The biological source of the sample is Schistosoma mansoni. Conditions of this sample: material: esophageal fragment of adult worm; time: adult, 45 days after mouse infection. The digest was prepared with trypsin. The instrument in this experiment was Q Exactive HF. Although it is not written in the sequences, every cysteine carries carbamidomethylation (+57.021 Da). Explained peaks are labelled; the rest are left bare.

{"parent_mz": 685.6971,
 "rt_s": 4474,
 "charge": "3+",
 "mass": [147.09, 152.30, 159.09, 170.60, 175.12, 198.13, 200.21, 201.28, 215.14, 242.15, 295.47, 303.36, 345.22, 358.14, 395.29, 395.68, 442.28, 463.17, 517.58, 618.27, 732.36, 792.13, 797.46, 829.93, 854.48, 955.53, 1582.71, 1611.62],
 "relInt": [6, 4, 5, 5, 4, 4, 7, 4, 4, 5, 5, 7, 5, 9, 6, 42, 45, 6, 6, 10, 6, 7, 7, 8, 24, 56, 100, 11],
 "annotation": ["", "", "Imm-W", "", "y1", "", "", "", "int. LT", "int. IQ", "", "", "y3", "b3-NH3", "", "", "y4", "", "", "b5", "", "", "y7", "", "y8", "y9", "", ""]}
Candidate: QVM(ox)GWIQQLTGQNIPLGR - probable
Modified residues: oxidation on M3 | Molecular formula: C90H147N27O26S | Precursor mass error: -1.8 ppm | Intensity explained: 43% | Bonds covered: 7 of 17